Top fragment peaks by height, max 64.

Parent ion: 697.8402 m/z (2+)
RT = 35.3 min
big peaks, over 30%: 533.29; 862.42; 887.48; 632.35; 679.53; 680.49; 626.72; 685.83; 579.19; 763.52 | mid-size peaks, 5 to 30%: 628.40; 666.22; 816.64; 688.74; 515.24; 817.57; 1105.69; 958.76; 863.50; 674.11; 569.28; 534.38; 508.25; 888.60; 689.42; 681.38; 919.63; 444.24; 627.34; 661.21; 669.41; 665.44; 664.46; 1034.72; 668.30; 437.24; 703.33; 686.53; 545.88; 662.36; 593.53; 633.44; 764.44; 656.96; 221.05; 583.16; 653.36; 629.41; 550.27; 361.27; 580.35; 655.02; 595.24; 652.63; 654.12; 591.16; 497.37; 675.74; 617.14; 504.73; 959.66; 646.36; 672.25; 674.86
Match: AAM[+15.9949]M[+15.9949]AALAVGDSVR
Estimated confidence: 99%
Modifications: oxidation on M3 and oxidation on M4
Molecular formula: C56H99N17O20S2
Calculated monoisotopic mass: 1393.6694 Da
Mass error: -2.5 ppm
Matched intensity: 55%
Bonds covered: 10 of 13
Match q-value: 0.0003
Protein: Preprotein translocase subunit YajC (SAMN02745229_00039, A0A1M5PMS9)
Neutral mass: 1393.666 Da
Explained peaks: 361.27 [y3]; 437.24 [b4]; 444.24 [y9²⁺]; 508.25 [b5]; 515.24 [y5-H2O]; 533.29 [y5]; 534.38 [y5 M+1]; 579.19 [b6]; 580.35 [b6 M+1]; 626.72 [y12²⁺]; 632.35 [y6]; 633.44 [y6 M+1]; 688.74 [parent-H2O²⁺]; 703.33 [y7]; 763.52 [b8]; 764.44 [b8 M+1]; 816.64 [y8]; 862.42 [b9]; 863.50 [b9 M+1]; 887.48 [y9]; 888.60 [y9 M+1]; 919.63 [b10]; 958.76 [y10]; 959.66 [y10 M+1]; 1105.69 [y11]

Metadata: Seven gut bacterial species were grown in YCFA medium with wheat straw fiber or fructose as single cultures, pairwise cultures and four-member consortia to test how community partners reshape each species' proteome. Cell pellets and culture supernatants were profiled by GeLC-MS/MS or fractionated shotgun proteomics. The proteins underwent trypsin digestion. Fragment ions were generated by CID. Fragment m/z values are accurate only to about 0.5.